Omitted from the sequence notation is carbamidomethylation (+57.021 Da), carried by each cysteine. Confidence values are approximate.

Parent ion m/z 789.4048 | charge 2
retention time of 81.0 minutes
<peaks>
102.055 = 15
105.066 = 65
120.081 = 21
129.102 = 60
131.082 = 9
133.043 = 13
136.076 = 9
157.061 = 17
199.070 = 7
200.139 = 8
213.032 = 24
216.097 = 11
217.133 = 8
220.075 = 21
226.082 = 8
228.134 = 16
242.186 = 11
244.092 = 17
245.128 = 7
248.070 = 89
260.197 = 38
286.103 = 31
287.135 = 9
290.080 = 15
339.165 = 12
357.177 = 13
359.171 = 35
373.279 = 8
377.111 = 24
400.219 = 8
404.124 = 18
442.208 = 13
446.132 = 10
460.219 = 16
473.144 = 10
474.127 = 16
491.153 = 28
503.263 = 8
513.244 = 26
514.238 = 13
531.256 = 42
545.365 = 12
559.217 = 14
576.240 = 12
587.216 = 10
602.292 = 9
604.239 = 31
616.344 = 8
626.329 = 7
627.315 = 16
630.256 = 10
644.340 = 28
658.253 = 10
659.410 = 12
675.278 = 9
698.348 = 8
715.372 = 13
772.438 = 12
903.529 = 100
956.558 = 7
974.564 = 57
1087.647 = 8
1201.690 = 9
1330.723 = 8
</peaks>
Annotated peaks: 102.055 (E immonium), 120.081 (F immonium), 133.043 (C(cam) immonium), 200.139 (internal NL-CO), 216.097 (internal NT), 217.133 (internal PF-CO), 220.075 (a2), 226.082 (internal EN-H2O), 228.134 (internal NL), 242.186 (y2-H2O), 244.092 (internal EN), 245.128 (internal PF), 248.070 (b2), 260.197 (y2), 287.135 (internal NTA), 290.080 (internal CE), 339.165 (internal ENL-H2O), 357.177 (internal ENL), 359.171 (internal PFN), 373.279 (y3), 377.111 (b3), 400.219 (internal NTAL), 404.124 (internal CEN), 460.219 (internal PFNT), 473.144 (b4-H2O), 474.127 (b4-NH3), 491.153 (b4), 531.256 (internal PFNTA), 545.365 (y5), 576.240 (a5), 587.216 (b5-NH3), 604.239 (b5), 644.340 (internal PFNTAL), 658.253 (b6-NH3), 659.410 (y6), 675.278 (b6), 903.529 (y8), 956.558 (y9-H2O), 974.564 (y9), 1087.647 (y10), 1201.690 (y11), 1330.723 (y12)
Candidates, best first:
- SCENLAPFNTALKL (0.99)
PTMs: only the fixed ones | Formula: C69H112N18O22S | Theoretical neutral mass: 1576.7919 Da | Mass error: +2.0 ppm | Share of listed intensity explained: 68% | Species: Homo sapiens | Neutral mass: 1576.795 Da | Residues whose order the peaks leave open: S1-C2, P7-F8, T10-A11, K13-L14

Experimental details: Source species: Homo sapiens. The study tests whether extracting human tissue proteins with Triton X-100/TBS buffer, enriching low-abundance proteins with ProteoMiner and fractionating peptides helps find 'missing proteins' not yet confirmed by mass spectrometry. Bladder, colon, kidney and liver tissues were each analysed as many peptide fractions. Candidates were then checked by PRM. Recorded for this sample: material: colon tissue; method: LC-MS/MS, Q Exactive HF. The data were collected using HCD fragmentation.